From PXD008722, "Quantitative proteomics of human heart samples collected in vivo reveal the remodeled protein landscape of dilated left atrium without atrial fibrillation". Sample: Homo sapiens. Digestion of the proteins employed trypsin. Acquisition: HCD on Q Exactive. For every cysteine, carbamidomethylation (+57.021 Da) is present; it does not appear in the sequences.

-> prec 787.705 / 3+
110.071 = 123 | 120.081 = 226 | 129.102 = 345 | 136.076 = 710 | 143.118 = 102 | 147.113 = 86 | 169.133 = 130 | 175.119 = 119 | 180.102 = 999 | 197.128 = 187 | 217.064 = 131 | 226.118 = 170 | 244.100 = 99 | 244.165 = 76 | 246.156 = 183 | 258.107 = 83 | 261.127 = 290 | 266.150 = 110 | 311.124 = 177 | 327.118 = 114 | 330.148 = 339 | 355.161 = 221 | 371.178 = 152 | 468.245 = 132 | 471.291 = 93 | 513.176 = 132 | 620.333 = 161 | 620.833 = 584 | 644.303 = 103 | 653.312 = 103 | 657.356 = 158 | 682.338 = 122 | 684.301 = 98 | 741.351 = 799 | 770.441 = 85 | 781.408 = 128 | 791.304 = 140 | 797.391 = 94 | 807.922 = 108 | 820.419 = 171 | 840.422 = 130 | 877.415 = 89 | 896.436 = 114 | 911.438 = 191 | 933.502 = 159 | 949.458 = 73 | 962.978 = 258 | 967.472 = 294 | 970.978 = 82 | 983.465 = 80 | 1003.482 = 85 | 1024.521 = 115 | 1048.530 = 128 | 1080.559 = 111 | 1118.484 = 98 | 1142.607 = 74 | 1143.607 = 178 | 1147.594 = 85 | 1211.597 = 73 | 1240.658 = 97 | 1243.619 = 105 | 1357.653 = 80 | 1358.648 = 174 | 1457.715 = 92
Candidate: LM[Oxidation]CP[Oxidation]QEIVDYIADKKDVYE, 70%
Assigned peaks:
| m/z | ion |
|---|---|
| 136.08 | Y immonium |
| 197.13 | b2-CH4SO |
| 261.13 | b2 |
| 311.12 | y2 |
| 471.29 | internal KKDV |
| 653.31 | y5 |
| 781.41 | y6 |
| 791.30 | b6 |
| 896.44 | y7 |
| 949.46 | y8-H2O |
| 967.47 | y8 |
| 970.98 | y16^2 |
| 1080.56 | y9 |
| 1118.48 | b9 |
| 1243.62 | y10 |
| 1358.65 | y11 |
| 1457.72 | y12 |